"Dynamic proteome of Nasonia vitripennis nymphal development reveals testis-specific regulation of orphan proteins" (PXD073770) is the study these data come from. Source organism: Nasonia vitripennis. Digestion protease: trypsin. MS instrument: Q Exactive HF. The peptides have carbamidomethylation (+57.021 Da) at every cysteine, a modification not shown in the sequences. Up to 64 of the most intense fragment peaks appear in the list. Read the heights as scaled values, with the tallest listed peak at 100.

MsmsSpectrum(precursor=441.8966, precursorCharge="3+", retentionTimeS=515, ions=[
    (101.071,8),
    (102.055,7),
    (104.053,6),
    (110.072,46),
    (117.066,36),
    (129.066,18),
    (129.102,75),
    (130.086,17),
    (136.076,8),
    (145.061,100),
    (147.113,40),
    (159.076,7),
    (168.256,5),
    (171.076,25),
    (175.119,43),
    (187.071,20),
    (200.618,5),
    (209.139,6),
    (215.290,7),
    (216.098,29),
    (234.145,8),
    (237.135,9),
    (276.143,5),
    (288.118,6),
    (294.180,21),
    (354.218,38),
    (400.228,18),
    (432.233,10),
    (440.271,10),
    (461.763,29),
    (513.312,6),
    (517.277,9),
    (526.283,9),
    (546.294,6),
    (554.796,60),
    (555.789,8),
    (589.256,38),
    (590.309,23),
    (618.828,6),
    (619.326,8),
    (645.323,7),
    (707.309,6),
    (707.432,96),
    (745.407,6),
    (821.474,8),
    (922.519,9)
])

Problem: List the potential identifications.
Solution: SGAGETNPGLHKR, probability 99%

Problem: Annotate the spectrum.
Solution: 101.071 -> internal GA-28, 102.055 -> imm. E, 110.072 -> imm. H, 117.066 -> a2, 129.066 -> internal GA, 145.061 -> b2, 159.076 -> internal GE-28, 175.119 -> y1, 187.071 -> internal GE, 216.098 -> b3, 288.118 -> internal GET, 354.218 -> y6^2+, 440.271 -> y3, 461.763 -> y8^2+, 517.277 -> y9-18^2+, 526.283 -> y9^2+, 554.796 -> y10^2+, 590.309 -> y11^2+, 618.828 -> y12^2+, 619.326 -> y12^2+ 13C, 707.432 -> y6, 821.474 -> y7, 922.519 -> y8

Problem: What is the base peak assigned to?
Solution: m/z 145.061 is due to b2, that is, the first 2 residues (SG), charge 1+.